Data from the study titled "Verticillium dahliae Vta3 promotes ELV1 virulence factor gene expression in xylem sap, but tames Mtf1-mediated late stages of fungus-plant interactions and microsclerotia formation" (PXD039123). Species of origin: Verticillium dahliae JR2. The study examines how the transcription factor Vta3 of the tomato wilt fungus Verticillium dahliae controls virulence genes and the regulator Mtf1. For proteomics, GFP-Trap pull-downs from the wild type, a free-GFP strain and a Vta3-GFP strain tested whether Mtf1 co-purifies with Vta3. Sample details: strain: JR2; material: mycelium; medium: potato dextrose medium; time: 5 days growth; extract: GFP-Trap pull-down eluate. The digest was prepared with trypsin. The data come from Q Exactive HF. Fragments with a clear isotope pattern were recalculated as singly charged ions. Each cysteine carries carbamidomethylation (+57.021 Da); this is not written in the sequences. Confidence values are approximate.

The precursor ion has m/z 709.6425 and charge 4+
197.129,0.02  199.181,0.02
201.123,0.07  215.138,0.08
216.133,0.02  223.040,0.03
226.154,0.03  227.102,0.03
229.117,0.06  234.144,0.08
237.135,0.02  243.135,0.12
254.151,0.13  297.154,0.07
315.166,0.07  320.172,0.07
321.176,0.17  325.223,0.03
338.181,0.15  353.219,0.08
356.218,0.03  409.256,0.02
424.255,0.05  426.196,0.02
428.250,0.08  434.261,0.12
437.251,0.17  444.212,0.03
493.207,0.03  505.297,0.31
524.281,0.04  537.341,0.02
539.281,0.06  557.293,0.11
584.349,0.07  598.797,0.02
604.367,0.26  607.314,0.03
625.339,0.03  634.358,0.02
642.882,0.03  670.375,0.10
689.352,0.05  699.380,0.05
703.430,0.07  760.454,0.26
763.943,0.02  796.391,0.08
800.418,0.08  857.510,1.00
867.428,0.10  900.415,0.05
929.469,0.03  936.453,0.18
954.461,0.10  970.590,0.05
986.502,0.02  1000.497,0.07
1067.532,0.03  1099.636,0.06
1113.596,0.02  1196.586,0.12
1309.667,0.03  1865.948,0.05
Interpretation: LSHVSTGGGASLELLEGKELPGVVALSSK [0.99]
Modifications: none
Formula: C124H211N33O42
Theoretical neutral mass: 2834.5389 Da
Precursor mass error: +0.7 ppm
Cleavages seen: 22 of 28
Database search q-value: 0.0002
Source protein: Phosphoglycerate kinase (VDGE_07805, A0A2J8DN32)
Protein positions: 389-417
Species: Verticillium dahliae
Residues whose order the peaks leave open: L1-S2, L15-E16, G17-K18, S28-K29
Ions assigned: [(857.510, "y9"), (505.297, "y5"), (604.367, "y6"), (760.454, "y8"), (936.453, "b11-H2O"), (437.251, "b4"), (321.176, "y3"), (338.181, "b3"), (254.151, "int PGV"), (243.135, "int LE"), (434.261, "y4"), (1196.586, "b13"), (867.428, "b10"), (954.461, "b11"), (215.138, "int LE-CO"), (353.219, "int PGVV"), (428.250, "int LEGK"), (234.144, "y2"), (796.391, "b9"), (320.172, "b3-H2O"), (297.154, "int EGK-H2O"), (315.166, "int EGK"), (703.430, "y7"), (201.123, "b2"), (1099.636, "y11"), (1865.948, "b19"), (424.255, "int PGVVA"), (970.590, "y10"), (524.281, "b5"), (642.882, "y13^2"), (625.339, "b6"), (356.218, "int LEL"), (1067.532, "b12"), (607.314, "b6-H2O"), (1309.667, "b14"), (598.797, "b13^2"), (237.135, "int HV"), (409.256, "a4"), (634.358, "y13-NH3^2"), (763.943, "y15^2"), (537.341, "int PGVVAL"), (216.133, "y2-H2O")]